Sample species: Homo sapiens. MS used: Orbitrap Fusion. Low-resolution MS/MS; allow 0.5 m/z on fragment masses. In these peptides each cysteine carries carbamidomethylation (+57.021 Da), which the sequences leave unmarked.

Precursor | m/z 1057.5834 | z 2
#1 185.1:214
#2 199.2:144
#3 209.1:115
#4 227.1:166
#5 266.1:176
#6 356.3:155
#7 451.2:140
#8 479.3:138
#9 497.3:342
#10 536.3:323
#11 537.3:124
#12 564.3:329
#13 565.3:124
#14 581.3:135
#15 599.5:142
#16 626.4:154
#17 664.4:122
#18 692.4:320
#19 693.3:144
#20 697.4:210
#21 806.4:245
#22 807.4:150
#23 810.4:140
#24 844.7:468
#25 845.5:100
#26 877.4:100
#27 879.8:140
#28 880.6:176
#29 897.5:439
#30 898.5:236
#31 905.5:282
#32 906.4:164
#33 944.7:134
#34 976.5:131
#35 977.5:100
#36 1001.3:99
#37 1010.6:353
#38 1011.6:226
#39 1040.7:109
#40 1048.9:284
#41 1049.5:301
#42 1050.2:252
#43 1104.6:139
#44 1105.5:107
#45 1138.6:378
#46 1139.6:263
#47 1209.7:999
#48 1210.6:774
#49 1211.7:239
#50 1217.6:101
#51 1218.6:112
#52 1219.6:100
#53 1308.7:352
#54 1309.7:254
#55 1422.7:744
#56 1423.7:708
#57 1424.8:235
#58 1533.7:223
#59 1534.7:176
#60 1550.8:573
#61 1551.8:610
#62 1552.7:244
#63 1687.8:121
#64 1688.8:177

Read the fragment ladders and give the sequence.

Since the precursor at m/z 1057.5834 has charge 2+, its neutral mass is 2113.152 Da.

The y-ion series, read from the C-terminus, with a start of 19.018 (water plus a proton):
y(n) 185.1: +166.1 = residues not identified by this step
y(n) 497.3: +312.2 = a gap consistent with R + R
y(n) 626.4: +129.1 = E
y(n) 697.4: +71.0 = A
y(n) 810.4: +113.0 = L/I
y(n) 897.5: +87.1 = S
y(n) 1010.6: +113.1 = L/I
y(n) 1138.6: +128.0 = K/Q
y(n) 1209.7: +71.1 = A
y(n) 1308.7: +99.0 = V
y(n) 1422.7: +114.0 = N
y(n) 1550.8: +128.1 = K/Q
y(n) 1687.8: +137.0 = H
Step from the final y ion to the whole peptide (MH+): 426.4 = residues not identified by this step

b series from the N-terminal end, starting value H+ (1.007):
b2 227.1: +226.1 = a gap (could be E + P, or L/I + L/I, in either order)
b3 356.3: +129.2 = E
b5 564.3: +208.0 = a gap (could be A + H, in either order)
b6 692.4: +128.1 = K/Q
b7 806.4: +114.0 = N
b8 905.5: +99.1 = V
b9 976.5: +71.0 = A
b10 1104.6: +128.1 = K/Q
b11 1217.6: +113.0 = L/I
b(n) 1688.8: +471.2 = residues not identified by this step
Difference between MH+ less water and the last b ion: 407.3 = residues not identified by this step

b 356.3 plus y 1687.8 differs from the neutral mass plus two protons by 71.1 = A
b 1688.8 plus y 497.3 differs from the neutral mass plus two protons by 70.9 = A
b 1688.8 plus y 185.1 differs from the neutral mass plus two protons by 241.3 = a gap (could be K/Q + L/I, in either order)

Reading, N- to C-terminus: [gap 226.1]EAH(K/Q)NVA(K/Q)LSLAEA[gap 241.3][gap 166.1] (unresolved stretches are given as masses). Each L may be isoleucine.

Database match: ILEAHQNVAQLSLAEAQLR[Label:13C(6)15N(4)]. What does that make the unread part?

IL weighs 226.168, for the gap of 226.1.
QL weighs 241.143, for the gap of 241.3.
R[Label:13C(6)15N(4)] weighs 166.109, for the gap of 166.1.
Whole peptide: calculated 2113.152 Da, measured 2113.152.

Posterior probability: 99%
Interpreted peaks: y1 at 185.1 | a2 at 199.2 | b2-H2O at 209.1 | b2 at 227.1 | b3 at 356.3 | y4-H2O at 479.3 | y4 at 497.3 | a5 at 536.3 | b5 at 564.3 | b5 13C at 565.3 | y5 at 626.4 | a6 at 664.4 | b6 at 692.4 | b6 13C at 693.3 | y6 at 697.4 | b7 at 806.4 | b7 13C at 807.4 | y7 at 810.4 | y15++ at 844.7 | a8 at 877.4 | y8 at 897.5 | y8 13C at 898.5 | b8 at 905.5 | b8 13C at 906.4 | y17++ at 944.7 | b9 at 976.5 | b9 13C at 977.5 | y18++ at 1001.3 | y9 at 1010.6 | y9 13C at 1011.6 | precursor-NH3++ at 1049.5 | b10 at 1104.6 | b10 13C at 1105.5 | y10 at 1138.6 | y10 13C at 1139.6 | y11 at 1209.7 | y11 13C at 1210.6 | b11 at 1217.6 | y12 at 1308.7 | y12 13C at 1309.7 | y13 at 1422.7 | y13 13C at 1423.7 | y14-NH3 at 1533.7 | y14-NH3 13C at 1534.7 | y14 at 1550.8 | y14 13C at 1551.8 | y15 at 1687.8 | b16 at 1688.8